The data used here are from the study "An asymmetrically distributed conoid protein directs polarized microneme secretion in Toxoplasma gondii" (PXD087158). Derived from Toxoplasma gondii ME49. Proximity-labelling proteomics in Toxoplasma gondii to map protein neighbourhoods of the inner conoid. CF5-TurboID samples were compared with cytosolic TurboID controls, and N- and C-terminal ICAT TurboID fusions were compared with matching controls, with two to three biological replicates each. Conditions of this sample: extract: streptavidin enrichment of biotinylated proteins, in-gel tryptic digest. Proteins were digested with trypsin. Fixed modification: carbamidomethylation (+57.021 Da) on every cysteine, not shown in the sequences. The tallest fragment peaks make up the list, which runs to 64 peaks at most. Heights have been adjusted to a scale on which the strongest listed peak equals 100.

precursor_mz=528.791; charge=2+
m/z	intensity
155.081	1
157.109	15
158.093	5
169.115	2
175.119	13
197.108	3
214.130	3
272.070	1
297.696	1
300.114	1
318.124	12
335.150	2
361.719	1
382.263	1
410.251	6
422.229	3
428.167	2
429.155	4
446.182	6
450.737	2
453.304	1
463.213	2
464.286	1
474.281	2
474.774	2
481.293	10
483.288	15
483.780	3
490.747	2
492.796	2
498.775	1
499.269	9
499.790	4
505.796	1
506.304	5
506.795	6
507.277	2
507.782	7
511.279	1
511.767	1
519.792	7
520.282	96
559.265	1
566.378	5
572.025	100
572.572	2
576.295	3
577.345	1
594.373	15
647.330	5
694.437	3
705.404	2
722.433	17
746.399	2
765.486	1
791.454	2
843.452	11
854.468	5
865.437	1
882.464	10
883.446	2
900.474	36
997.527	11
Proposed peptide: RGPVAIQCR, probability 0.99
PTMs: only the fixed ones; Chemical formula: C43H77N17O12S; Monoisotopic mass: 1055.5658 Da; Explained intensity: 59%; Bonds covered: 8 of 8; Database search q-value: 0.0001; Protein's organism: Toxoplasma gondii
Peak labels:
m/z 520.282: parent-NH3 2+
m/z 900.474: y8
m/z 722.433: b7
m/z 157.109: y1-H2O
m/z 594.373: b6
m/z 175.119: y1
m/z 318.124: y2-NH3
m/z 843.452: y7
m/z 481.293: b5
m/z 882.464: b8
m/z 446.182: y3-NH3
m/z 410.251: b4
m/z 647.330: y5
m/z 158.093: y1-NH3
m/z 854.468: a8
m/z 566.378: a6
m/z 214.130: b2
m/z 422.229: y7 2+
m/z 576.295: y4
m/z 694.437: a7
m/z 746.399: y6
m/z 463.213: y3
m/z 450.737: y8 2+
m/z 705.404: b7-NH3
m/z 883.446: y8-NH3
m/z 335.150: y2
m/z 577.345: b6-NH3
m/z 559.265: y4-NH3
m/z 361.719: b7 2+
m/z 865.437: b8-NH3
m/z 155.081: internal GP